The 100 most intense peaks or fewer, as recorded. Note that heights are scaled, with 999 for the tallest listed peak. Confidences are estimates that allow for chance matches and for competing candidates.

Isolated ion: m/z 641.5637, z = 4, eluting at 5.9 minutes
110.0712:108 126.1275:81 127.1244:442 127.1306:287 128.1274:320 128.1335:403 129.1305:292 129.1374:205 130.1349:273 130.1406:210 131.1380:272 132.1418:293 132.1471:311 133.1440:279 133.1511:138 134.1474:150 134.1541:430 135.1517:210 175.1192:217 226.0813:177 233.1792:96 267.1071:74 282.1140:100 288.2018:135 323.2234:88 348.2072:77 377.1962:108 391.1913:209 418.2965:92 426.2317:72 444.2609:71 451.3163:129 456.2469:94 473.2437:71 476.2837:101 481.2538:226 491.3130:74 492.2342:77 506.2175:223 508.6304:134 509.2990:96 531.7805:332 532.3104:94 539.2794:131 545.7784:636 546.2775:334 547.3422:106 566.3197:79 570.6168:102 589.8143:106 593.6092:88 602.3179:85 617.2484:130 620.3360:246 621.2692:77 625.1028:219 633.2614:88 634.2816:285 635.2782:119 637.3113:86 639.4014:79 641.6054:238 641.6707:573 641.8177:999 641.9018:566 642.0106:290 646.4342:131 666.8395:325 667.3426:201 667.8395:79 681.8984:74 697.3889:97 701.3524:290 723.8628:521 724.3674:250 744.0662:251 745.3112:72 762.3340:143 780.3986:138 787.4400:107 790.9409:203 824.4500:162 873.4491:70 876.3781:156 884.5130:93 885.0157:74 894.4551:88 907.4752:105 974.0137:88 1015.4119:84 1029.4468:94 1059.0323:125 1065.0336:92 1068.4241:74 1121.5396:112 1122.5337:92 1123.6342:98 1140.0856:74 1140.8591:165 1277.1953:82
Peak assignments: 175.1192 [y(1)+ +R], 391.1913 [y(3)+ +SE], 506.2175 [y(4)+ +D], 634.2816 [y(5)+ +Q], 762.3340 [y(6)+ +Q], 876.3781 [y(7)+ +N], 418.2965 [b(1)+ +(tmtpro)-L], 824.4500 [b(4)+ +DYQ], 481.2538 [b(5)++ +H], 545.7784 [b(6)++ +E], 602.3179 [b(7)++ +I], 666.8395 [b(8)++ +E], 723.8628 [b(9)++ +N], 780.3986 [b(10)++ +L], 617.2484 [y(5)-NH3+], 745.3112 [y(6)-NH3+], 1121.5396 [b(16)-H2O++], 637.3113 [precursor-NH3++++], 110.0712 [imm. H], 126.1275 [reporter ion], 127.1244 [reporter ion], 127.1306 [reporter ion], 128.1274 [reporter ion], 128.1335 [reporter ion], 129.1305 [reporter ion], 129.1374 [reporter ion], 130.1349 [reporter ion], 130.1406 [reporter ion], 131.1380 [reporter ion], 132.1418 [reporter ion], 132.1471 [reporter ion], 133.1440 [reporter ion], 133.1511 [reporter ion], 134.1474 [reporter ion], 134.1541 [reporter ion], 135.1517 [reporter ion], 546.2775 [b(6)++ M+1], 667.3426 [b(8)++ M+1], 667.8395 [b(8)++ M+2], 724.3674 [b(9)++ M+1]
Rank 1: (tmtpro)-LDYQHEIENLQNQQDSER (0.99)
Modifications: a TMTpro tag on the N-terminus; Elemental formula: C101[13C]7H168N30[15N]2O40; Calculated monoisotopic mass: 2562.2271 Da; Precursor mass error: -0.6 ppm; Share of listed intensity explained: 51%; Protein: CAP-Gly domain-containing linker protein 1 (CLIP1, P30622); Protein positions: 668-685; Precursor neutral mass: 2562.226 Da

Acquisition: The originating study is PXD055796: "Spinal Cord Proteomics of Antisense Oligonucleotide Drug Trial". The sample is from Homo sapiens. The sample: run type: fraction series; material: spinal cord tissue; extract: high-pH reversed-phase peptide fraction; fraction: 43. Proteolytic enzyme: trypsin. Acquisition details: instrument Orbitrap Astral, fragmentation HCD.